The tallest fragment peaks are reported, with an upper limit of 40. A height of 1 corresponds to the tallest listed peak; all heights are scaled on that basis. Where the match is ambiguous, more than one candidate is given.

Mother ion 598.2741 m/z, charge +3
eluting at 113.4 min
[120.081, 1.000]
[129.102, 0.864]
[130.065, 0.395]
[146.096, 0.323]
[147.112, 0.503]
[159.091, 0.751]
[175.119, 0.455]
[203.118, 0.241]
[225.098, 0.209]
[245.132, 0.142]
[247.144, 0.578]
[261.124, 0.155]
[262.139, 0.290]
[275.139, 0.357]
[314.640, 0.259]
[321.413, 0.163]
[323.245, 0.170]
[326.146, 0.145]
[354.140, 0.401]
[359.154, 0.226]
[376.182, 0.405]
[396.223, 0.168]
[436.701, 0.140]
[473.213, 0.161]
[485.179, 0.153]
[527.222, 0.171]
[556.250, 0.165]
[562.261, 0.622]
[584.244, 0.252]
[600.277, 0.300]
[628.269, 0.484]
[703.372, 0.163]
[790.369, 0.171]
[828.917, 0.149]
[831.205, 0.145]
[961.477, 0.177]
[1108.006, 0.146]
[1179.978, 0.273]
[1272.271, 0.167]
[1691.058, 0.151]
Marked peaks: 147.112: y1 | 262.139: y2 | 562.261: y4 | 790.369: y6 | 473.213: y11 3+ | 275.139: b2 | 376.182: b3 | 628.269: b5 | 314.640: b5 2+ | 436.701: b7 2+ | 129.102: y1-H2O | 359.154: y3-NH3 | 247.144: a2 | 600.277: a5 | 245.132: internal ML | 354.140: internal TDH | 485.179: internal TDHM | 120.081: imm(F) | 159.091: imm(W)
Proposed peptide: [+26.0157]-TFTDHMLMVEWNDK (strong, 90%)
Modified residues: an acetaldehyde adduct on the N-terminus; Calculated mass: 1791.7960 Da; Explained intensity: 64%; Protein: Branched-chain-amino-acid aminotransferase, mitochondrial (BCAT2, O15382); Residues: 60-73; Organism: Homo sapiens; Neutral mass: 1791.800 Da

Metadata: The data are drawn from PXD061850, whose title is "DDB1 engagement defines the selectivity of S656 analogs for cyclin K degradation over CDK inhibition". Sample: Homo sapiens. Sample conditions: strain: OCI-AML5; material: cells. Digestion: trypsin. Spectra were acquired by HCD fragmentation; the instrument was Q Exactive HF.